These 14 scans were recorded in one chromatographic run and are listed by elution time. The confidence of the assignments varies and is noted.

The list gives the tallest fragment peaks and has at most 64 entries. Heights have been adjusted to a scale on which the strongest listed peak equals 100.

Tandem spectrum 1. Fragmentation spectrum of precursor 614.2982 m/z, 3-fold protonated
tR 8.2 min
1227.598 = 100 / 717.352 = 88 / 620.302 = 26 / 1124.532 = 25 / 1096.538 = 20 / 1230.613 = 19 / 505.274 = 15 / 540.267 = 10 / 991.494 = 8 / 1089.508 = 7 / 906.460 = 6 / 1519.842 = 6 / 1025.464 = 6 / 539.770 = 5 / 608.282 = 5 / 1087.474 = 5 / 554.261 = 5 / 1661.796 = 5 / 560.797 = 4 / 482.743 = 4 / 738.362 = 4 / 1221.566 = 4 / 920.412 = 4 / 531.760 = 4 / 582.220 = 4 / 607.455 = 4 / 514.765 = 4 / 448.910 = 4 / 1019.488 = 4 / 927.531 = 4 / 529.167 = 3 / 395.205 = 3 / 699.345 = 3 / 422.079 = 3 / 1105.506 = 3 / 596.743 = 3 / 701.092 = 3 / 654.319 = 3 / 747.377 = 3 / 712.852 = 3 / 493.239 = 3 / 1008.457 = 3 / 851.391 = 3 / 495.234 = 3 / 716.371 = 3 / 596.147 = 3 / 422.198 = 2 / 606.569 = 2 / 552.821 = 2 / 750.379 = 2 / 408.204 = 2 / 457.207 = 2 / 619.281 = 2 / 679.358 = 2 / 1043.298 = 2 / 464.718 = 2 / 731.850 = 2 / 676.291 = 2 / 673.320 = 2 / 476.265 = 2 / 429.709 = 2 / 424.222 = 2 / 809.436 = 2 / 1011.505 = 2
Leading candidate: DNLQHKDSSVPN(deam)TGTAR (prob. 0.90)
Calculated monoisotopic mass: 1839.8711 Da
Error: +0.9 ppm
Matched peaks:
y5	505.274
b10-NH3²⁺	554.261
b5	608.282
y6	620.302
y7-H2O	699.345
y7	717.352
b7	851.391
b8-H2O	920.412
b9-NH3	1008.457
b9	1025.464
a10	1096.538
y11	1105.506
b10	1124.532
b11	1221.566

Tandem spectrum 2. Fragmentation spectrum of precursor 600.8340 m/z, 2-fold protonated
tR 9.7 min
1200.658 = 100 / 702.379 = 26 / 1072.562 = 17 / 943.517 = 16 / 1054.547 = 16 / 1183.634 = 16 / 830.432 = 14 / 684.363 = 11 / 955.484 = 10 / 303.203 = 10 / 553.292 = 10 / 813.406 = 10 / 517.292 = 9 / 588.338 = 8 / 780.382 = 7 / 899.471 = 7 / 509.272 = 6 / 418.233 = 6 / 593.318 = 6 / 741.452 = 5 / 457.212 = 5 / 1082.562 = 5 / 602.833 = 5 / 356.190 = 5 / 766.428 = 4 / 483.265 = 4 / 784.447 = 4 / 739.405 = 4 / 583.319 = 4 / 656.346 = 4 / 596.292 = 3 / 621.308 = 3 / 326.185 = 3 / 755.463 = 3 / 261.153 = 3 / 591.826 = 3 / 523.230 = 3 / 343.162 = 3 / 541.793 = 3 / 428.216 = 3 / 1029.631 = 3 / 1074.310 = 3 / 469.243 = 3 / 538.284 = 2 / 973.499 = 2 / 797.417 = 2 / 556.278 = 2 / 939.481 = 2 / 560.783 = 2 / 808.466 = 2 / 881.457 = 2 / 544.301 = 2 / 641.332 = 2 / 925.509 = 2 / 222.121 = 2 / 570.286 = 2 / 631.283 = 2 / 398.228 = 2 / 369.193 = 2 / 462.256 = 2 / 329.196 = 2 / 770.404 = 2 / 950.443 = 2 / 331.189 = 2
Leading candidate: KEGQAVAVPSSK (prob. 0.99)
Calculated monoisotopic mass: 1199.6510 Da
Error: +2.0 ppm
Matched peaks:
GQAV internal	356.190
y4	418.233
y5	517.292
y6	588.338
prec-H2O²⁺	591.826
b6-NH3	596.292
b7	684.363
y10-H2O	925.509
y10	943.517
b11	1054.547
y11	1072.562
prec	1200.658

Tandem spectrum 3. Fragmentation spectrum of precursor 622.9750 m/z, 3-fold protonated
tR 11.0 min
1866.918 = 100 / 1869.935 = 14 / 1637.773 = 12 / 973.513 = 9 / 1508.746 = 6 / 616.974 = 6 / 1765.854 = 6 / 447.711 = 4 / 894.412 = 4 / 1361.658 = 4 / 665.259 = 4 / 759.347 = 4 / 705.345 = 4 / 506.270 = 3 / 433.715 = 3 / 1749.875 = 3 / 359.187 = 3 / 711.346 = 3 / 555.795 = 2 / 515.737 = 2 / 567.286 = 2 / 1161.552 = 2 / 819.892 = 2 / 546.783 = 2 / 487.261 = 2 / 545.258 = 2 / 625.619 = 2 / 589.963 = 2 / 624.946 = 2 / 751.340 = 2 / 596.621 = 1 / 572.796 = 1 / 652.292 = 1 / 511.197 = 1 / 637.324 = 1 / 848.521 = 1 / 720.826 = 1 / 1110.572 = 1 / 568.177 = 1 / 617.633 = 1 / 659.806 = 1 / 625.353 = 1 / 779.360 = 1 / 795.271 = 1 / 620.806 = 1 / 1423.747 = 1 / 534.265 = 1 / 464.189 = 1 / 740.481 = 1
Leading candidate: TKESSSHHPGIAEFPSR (prob. 0.99)
Calculated monoisotopic mass: 1865.9020 Da
Error: +0.6 ppm
Matched peaks:
b3	359.187
b8²⁺	447.711
y9²⁺	487.261
y4	506.270
b10-H2O²⁺	515.737
y10-H2O²⁺	546.783
y10²⁺	555.795
prec-H2O³⁺	616.974
y13²⁺	711.346
b8	894.412
y9	973.513
y10	1110.572
b11	1161.552
b13	1361.658
y14	1508.746
y15	1637.773
y16	1765.854
prec	1866.918

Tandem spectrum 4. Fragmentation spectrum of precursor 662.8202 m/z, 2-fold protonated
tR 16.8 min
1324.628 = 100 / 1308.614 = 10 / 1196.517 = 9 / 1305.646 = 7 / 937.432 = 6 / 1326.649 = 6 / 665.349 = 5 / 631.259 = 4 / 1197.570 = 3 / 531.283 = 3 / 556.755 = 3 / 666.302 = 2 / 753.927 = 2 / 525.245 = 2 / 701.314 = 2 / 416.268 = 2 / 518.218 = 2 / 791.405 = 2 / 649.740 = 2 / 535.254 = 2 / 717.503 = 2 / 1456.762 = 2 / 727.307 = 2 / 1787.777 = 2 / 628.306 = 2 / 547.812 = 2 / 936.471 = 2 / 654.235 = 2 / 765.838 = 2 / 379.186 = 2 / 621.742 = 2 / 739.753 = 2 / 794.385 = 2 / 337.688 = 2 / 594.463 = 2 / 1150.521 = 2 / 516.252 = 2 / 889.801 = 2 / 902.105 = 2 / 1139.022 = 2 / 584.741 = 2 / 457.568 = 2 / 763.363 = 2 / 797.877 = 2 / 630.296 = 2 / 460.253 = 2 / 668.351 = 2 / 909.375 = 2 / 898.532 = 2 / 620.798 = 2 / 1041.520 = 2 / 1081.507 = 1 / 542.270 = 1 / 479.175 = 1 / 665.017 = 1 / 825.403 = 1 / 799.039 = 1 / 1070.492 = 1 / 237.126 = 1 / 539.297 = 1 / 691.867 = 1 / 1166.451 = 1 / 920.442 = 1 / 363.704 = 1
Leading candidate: KDSGFQMN(deam)QLR (prob. 0.65)
Matched peaks:
y3	416.268
b5-NH3	518.218
y4	531.283
b5	535.254
b8	909.375
y7-NH3	920.442
y9	1081.507
b10	1150.521
y10	1196.517
prec	1324.628

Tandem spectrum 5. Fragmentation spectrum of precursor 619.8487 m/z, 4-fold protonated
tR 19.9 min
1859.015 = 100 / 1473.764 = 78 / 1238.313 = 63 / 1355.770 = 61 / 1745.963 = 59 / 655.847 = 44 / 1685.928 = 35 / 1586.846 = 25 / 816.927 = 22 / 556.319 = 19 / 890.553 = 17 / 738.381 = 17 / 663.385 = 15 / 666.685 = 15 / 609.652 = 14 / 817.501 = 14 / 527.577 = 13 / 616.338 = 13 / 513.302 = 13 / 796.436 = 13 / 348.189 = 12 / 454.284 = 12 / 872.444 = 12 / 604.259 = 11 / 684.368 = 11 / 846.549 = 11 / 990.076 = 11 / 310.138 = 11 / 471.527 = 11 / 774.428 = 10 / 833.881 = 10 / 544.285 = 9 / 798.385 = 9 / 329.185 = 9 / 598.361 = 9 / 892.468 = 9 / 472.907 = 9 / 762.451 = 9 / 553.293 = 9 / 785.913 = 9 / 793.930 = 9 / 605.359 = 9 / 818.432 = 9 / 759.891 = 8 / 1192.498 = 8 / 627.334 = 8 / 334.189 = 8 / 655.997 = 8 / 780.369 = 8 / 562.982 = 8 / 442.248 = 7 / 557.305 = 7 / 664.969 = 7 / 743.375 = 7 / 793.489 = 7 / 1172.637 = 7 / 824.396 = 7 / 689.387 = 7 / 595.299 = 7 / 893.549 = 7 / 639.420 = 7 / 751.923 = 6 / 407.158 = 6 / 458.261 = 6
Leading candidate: KPGQAPVLVIYGKNNRPSGIPDR (prob. 0.60)
Matched peaks:
y5	557.305
y11²⁺	627.334
y12²⁺	655.847
y19³⁺	689.387
y14²⁺	793.930
b9	890.553
y13	1473.764
y14	1586.846
y15	1685.928

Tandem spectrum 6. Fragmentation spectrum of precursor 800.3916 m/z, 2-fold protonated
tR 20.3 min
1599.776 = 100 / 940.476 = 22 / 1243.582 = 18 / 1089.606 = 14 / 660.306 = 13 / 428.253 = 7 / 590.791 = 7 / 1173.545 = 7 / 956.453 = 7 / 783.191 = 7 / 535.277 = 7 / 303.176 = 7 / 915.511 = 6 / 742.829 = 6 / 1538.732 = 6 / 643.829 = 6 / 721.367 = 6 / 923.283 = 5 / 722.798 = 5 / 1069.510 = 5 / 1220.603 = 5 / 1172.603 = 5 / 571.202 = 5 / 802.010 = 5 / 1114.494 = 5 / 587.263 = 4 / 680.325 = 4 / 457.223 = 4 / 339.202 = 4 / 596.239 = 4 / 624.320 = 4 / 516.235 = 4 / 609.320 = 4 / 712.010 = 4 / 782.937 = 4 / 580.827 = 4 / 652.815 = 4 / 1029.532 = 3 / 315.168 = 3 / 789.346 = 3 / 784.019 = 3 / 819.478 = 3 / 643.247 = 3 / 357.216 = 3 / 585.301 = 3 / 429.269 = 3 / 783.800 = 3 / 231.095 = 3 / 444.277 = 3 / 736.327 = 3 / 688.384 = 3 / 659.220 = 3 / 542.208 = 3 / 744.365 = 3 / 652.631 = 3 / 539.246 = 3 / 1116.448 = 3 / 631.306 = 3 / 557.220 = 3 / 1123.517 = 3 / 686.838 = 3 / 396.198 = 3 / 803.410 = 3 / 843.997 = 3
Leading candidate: LDKACEPGVDYVYK (prob. 0.60)
Matched peaks:
DKA internal	315.168
b3-H2O	339.202
b3	357.216
b4	428.253
b9²⁺	457.223
y9²⁺	535.277
b11-H2O²⁺	587.263
b6	660.306
y8	940.476
y9	1069.510
b11-H2O	1173.545
y11	1243.582
prec	1599.776

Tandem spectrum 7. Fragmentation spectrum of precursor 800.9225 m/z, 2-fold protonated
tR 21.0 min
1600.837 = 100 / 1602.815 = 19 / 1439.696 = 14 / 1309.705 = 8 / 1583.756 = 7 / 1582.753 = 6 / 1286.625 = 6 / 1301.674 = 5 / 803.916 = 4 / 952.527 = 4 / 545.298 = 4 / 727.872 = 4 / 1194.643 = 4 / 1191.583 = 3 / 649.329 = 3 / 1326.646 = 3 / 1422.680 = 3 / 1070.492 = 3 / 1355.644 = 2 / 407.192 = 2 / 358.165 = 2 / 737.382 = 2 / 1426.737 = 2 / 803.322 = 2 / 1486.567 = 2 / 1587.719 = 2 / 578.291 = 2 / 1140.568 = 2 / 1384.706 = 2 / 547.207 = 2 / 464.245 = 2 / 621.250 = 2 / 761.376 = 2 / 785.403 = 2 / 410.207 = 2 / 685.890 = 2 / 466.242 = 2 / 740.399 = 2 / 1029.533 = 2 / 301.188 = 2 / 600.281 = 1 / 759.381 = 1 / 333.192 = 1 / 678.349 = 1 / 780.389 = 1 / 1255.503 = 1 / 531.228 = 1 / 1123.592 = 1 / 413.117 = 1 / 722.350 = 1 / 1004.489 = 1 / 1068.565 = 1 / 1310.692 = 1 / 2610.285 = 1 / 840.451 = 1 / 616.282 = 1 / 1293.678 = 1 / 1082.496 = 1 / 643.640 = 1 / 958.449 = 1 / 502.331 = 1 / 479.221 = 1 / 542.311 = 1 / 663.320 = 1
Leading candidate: unidentified

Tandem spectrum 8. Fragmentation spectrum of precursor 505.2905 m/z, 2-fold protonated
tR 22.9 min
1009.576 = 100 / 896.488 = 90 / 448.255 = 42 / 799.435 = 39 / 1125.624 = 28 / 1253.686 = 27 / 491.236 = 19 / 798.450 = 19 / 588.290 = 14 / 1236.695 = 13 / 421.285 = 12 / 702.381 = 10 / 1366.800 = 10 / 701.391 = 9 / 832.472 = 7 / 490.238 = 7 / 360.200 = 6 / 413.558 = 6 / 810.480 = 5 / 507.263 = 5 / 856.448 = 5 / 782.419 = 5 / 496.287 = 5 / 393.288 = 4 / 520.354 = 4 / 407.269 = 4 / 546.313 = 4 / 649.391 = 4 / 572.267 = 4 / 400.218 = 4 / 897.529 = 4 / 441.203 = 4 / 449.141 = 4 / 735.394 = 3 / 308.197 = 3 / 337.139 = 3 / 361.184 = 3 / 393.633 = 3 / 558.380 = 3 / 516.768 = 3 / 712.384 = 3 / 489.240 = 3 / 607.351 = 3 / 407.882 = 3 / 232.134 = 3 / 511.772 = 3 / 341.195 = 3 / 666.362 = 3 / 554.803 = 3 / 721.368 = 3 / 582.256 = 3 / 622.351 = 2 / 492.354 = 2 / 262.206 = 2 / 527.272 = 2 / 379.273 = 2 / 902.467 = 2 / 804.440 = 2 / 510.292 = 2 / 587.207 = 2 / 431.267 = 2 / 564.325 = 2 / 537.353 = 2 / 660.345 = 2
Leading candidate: no peptide assigned

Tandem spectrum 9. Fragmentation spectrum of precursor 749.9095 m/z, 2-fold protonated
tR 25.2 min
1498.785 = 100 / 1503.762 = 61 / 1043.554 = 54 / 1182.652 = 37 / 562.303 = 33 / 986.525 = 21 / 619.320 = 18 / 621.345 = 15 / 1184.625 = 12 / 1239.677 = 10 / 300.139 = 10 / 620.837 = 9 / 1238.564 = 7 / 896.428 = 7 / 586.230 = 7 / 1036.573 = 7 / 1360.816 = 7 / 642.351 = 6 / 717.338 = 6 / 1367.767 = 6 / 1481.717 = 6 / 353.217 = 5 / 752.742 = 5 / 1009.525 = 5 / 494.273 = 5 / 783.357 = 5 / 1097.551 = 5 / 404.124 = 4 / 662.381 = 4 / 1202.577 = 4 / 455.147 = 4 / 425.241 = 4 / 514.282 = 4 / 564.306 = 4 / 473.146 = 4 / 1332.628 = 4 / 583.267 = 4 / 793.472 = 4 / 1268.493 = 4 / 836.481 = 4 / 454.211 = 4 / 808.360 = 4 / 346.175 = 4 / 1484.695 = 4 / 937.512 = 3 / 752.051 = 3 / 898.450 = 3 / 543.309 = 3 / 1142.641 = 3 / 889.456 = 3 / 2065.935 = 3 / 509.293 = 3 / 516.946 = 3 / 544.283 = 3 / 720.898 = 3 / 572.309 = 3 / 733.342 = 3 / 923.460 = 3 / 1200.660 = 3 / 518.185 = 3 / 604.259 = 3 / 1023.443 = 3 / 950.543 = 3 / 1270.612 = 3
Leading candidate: MK(cam)PVPDLVPGNFK (prob. 0.30) or MKPVPD(cam)LVPGNFK (prob. 0.05)
Positional isomers that this scan does not fully resolve.
Matched peaks, taking the likeliest candidate:
b2-NH3	300.139
y10²⁺	543.309
y5	562.303
b8	937.512
y9	986.525
y11	1182.652
y12	1367.767

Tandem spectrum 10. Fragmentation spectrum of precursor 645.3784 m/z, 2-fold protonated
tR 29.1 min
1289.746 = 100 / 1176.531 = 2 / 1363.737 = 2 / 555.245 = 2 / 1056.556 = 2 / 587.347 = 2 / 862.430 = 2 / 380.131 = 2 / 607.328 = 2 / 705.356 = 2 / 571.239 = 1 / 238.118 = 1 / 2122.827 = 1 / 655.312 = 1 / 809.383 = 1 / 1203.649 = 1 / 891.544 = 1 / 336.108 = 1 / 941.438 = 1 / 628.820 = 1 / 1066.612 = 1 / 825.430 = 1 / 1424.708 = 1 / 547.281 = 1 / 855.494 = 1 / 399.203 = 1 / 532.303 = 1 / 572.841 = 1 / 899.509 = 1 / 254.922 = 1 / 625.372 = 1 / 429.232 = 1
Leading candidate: unassigned

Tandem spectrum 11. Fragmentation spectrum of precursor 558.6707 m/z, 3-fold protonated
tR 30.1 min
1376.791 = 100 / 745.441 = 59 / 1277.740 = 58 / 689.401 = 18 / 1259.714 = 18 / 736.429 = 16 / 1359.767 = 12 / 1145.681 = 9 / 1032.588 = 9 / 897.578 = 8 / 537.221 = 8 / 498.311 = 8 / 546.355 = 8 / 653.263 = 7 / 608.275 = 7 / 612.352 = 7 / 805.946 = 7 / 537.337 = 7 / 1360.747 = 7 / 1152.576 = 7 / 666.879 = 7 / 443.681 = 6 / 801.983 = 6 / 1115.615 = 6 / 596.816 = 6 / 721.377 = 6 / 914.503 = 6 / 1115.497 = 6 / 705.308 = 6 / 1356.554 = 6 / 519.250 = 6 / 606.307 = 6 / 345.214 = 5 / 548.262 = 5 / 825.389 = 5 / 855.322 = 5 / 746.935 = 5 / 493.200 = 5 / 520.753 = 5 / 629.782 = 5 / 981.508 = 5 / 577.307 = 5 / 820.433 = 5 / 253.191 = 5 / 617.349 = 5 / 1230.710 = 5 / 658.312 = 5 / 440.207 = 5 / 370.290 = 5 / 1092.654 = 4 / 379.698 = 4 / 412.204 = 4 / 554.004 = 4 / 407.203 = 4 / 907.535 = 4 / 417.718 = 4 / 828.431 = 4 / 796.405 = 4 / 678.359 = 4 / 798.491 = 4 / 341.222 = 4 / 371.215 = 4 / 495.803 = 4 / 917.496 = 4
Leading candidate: ALLVGEH(cam)LNIIVTPK (prob. 0.55) or ALLVGE(cam)HLNIIVTPK (prob. 0.15)
Positional isomers that this scan does not fully resolve.
Matched peaks, taking the likeliest candidate:
y3	345.214
y13-H2O²⁺	736.429
y13²⁺	745.441
y14²⁺	801.983
y8	897.578
y11-H2O	1259.714
y12-NH3	1359.767
y12	1376.791

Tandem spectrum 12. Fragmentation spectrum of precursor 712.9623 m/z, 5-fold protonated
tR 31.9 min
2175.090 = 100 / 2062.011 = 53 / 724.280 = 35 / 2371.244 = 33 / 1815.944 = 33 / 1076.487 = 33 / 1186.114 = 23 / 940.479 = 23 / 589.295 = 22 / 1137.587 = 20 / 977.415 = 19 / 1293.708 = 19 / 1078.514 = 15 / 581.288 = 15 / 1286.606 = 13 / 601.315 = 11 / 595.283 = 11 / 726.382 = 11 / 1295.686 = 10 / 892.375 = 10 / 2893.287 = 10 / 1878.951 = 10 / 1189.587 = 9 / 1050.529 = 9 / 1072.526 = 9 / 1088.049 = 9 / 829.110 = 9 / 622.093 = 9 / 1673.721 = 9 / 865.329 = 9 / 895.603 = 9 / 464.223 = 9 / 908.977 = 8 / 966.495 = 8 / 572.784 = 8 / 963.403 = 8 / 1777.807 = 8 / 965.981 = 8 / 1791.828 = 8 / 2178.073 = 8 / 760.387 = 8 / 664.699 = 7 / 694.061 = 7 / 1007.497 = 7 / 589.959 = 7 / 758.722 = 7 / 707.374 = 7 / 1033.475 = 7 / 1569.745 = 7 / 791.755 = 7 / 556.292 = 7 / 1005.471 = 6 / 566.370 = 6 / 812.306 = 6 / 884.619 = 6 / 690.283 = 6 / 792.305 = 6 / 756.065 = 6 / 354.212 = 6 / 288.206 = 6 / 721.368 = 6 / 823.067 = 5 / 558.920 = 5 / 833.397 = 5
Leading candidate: unknown

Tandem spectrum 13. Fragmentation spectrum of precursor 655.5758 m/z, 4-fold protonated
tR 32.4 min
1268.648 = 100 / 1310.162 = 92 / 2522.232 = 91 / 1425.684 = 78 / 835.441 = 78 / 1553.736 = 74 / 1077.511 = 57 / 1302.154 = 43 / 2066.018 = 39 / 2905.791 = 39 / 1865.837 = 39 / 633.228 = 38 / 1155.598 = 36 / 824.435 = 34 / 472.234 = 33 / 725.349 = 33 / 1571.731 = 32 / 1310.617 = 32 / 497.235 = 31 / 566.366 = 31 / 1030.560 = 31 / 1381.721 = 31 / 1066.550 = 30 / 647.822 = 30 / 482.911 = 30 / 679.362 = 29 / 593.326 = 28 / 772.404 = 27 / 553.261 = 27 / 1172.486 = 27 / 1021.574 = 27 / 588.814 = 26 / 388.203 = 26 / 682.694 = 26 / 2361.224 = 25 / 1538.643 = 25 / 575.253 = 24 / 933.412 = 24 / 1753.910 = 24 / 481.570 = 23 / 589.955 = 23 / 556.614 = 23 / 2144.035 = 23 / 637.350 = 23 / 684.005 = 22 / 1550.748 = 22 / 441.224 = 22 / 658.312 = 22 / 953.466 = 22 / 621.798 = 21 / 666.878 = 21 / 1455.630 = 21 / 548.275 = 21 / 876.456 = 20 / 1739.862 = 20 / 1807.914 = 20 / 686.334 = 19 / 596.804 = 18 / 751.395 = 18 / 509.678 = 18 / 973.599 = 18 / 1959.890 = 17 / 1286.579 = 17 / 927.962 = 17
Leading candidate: PYAQDTQEKLNHQLEGLTFQMK (prob. 0.45)
Matched peaks:
y3-H2O	388.203
b5	575.253
y10-H2O²⁺	588.814
y7	824.435
y14-NH3²⁺	835.441
b8	933.412
y8	953.466
y9	1066.550
b12	1425.684
b13	1553.736
y21	2522.232

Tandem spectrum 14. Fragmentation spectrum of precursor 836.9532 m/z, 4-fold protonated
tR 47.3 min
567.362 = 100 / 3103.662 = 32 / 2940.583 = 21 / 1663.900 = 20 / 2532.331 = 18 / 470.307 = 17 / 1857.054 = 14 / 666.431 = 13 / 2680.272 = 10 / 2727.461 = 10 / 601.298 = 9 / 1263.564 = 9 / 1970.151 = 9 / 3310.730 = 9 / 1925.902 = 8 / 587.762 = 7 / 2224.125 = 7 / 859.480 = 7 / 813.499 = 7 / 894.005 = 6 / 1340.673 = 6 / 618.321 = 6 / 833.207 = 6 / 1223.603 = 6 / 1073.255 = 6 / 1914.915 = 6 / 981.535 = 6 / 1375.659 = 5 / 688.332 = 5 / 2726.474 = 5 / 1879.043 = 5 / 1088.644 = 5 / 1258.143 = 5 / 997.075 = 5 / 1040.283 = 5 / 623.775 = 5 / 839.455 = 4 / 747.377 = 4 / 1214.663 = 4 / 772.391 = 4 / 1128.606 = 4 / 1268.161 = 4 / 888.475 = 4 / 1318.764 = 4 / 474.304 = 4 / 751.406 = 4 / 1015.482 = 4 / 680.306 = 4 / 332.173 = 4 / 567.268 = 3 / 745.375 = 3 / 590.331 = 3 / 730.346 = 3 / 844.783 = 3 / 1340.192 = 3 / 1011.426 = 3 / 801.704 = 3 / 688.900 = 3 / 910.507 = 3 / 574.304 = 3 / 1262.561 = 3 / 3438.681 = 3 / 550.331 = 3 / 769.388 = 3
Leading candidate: QLYNVEATSYALLALLQLKDFDFVPPVVR + a sodium ion in place of a proton (+21.982 Da) (site open) (prob. 0.40)
Matched peaks:
y4	470.307
y5-NH3	550.331
y5	567.362
a5	590.331
b5-NH3	601.298
b5	618.321
y6	666.431
y7	813.499
y23³⁺	859.480
y8-H2O	910.507
b9-NH3	1011.426
b22-NH3²⁺	1258.143
b11	1262.561
b23²⁺	1340.192
b12	1375.659
y16	1857.054
y17	1970.151
b22	2532.331
y24	2727.461
y26	2940.583
y27	3103.662

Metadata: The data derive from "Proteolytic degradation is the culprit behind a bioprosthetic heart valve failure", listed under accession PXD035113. Organism(s): Homo sapiens. enzyme=trypsin. The mass spectrometer used for acquisition was maXis.